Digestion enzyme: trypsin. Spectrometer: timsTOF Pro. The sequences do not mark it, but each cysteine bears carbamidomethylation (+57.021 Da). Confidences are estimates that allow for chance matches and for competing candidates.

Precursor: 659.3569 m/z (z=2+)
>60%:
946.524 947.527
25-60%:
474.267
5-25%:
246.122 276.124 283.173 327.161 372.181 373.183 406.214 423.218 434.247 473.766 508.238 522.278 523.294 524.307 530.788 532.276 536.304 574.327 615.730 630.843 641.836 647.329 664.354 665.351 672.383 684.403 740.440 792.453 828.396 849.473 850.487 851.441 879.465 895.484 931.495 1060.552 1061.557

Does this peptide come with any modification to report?
No, none to report.

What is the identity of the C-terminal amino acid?
Lysine, written K.

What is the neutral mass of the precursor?
1316.699 Da, found by subtracting 1.00728 from the m/z and multiplying the difference by 2.

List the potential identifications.
GSLNPGKQLFEK (very high)

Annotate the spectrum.
ion	m/z
int(PGK)	283.17
b4	372.18
y3	423.22
y8²⁺	473.77
b6-H2O	508.24
y9-NH3²⁺	522.28
y9²⁺	530.79
y4	536.30
y11²⁺	630.84
y5-NH3	647.33
y5	664.35
y6	792.45
y7	849.47
b9	895.48
y8	946.52
y8 isotope	947.53
y9	1060.55
y9 isotope	1061.56

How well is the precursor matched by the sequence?
Expected m/z 659.3617; deviation -7.3 ppm.

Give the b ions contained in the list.
b4 and b9.

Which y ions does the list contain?
y3, y4, y5, y6, y7, y8, y9 and y11.

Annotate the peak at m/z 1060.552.
The ion observed at m/z 1060.552 is y9. It represents the last 9 residues (NPGKQLFEK), charge 1+.